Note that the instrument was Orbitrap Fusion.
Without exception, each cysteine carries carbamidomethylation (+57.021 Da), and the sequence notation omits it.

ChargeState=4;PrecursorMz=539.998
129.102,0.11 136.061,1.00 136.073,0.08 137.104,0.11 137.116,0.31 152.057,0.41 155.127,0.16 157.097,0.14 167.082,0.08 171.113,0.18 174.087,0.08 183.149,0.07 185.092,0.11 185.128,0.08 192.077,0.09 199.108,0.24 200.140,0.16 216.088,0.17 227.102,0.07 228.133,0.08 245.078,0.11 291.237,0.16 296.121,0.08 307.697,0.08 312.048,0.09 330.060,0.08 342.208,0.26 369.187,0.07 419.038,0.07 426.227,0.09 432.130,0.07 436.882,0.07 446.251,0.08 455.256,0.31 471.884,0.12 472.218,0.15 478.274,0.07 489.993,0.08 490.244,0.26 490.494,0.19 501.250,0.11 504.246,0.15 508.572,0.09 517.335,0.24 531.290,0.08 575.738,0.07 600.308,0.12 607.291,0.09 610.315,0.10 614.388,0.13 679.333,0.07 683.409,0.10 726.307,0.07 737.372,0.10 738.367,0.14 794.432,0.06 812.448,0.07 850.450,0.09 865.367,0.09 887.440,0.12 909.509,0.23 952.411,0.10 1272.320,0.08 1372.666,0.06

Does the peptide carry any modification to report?
Yes, this peptide carries a heavy SILAC label on K5, phosphorylation on S13, a heavy SILAC label on K17 and a heavy SILAC label on K18.

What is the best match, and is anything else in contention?
TPSPK(+8)EEDEEPES(ph)PPEK(+8)K(+8) (prob. 0.99)

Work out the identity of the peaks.
137.116 [y1-H2O], 155.127 [y1], 171.113 [a2], 199.108 [b2], 291.237 [y2], 307.697 [y5^2], 342.208 [y6-H3PO4^2], 455.256 [y8-H3PO4^2], 504.246 [y8^2], 517.335 [y4], 607.291 [int(PK(+8)EED)], 614.388 [y5], 683.409 [y6-H3PO4], 812.448 [y7-H3PO4], 887.440 [y15-H3PO4^2], 909.509 [y8-H3PO4]

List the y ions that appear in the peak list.
y1, y2, y4, y5 and y8.